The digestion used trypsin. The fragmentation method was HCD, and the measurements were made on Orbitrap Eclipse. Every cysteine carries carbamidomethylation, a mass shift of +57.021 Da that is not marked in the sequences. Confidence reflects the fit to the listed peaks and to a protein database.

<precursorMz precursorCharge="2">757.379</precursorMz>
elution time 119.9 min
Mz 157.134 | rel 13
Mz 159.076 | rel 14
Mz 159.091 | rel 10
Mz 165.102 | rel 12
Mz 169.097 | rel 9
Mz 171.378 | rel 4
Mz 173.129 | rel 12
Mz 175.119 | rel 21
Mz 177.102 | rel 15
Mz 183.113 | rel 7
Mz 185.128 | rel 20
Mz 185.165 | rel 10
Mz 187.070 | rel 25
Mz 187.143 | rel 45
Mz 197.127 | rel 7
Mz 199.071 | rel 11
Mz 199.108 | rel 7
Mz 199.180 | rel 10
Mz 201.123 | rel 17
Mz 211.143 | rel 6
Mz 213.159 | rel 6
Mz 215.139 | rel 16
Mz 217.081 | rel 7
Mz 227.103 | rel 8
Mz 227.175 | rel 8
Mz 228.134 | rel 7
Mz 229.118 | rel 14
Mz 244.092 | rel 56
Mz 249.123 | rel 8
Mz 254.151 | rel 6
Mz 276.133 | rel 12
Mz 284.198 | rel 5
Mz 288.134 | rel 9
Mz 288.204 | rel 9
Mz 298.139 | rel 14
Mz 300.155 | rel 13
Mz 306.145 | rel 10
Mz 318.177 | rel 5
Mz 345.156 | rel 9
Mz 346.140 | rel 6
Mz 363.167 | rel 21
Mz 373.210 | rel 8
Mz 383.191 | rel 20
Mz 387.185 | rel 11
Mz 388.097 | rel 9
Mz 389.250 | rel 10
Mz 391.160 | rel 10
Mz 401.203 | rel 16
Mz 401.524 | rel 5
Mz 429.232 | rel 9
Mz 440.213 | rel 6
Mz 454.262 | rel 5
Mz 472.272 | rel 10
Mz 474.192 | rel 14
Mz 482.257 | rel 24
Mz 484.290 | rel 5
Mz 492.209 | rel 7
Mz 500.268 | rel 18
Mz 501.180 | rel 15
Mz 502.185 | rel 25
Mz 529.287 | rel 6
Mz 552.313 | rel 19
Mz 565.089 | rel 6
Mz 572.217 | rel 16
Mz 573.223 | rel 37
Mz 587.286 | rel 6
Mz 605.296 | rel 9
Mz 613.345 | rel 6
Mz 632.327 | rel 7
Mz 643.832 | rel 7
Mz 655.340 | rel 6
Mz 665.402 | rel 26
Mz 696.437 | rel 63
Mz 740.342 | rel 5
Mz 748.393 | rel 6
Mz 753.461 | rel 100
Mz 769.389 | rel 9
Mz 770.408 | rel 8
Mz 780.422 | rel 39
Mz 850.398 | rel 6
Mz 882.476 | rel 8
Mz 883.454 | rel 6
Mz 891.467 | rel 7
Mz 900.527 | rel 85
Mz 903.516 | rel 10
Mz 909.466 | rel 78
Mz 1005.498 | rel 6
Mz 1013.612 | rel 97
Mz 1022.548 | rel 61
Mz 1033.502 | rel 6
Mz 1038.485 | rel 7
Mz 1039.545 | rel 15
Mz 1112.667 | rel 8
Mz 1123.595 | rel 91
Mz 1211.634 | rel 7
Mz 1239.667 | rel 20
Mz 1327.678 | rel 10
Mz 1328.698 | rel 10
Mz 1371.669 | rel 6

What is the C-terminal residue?
R (arginine).

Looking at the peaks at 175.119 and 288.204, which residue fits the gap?
Delta = 113.085; match: leucine or isoleucine (L/I) (residue mass 113.084).

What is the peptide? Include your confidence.
DAGFTLEDIYTLR (99%)

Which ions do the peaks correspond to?
a2 at 159.08, y1 at 175.12, b2 at 187.07, b3 at 244.09, internal AGF at 276.13, internal GFT-H2O at 288.13, y2 at 288.20, internal GFT at 306.15, a4 at 363.17, y3 at 389.25, b4 at 391.16, b5-H2O at 474.19, b5 at 492.21, y4 at 552.31, b6-H2O at 587.29, b6 at 605.30, y11-H2O++ at 655.34, y5 at 665.40, y6 at 780.42, y7 at 909.47, y8 at 1022.55, y9 at 1123.60, y11 at 1327.68
Likely also present: ALDTVLFGPPLLTR (2+, m/z 756.94): b2 at 185.13, b3 at 300.16, b4 at 401.20, b5 at 500.27, y6 at 696.44, y7 at 753.46, y8 at 900.53, y9 at 1013.61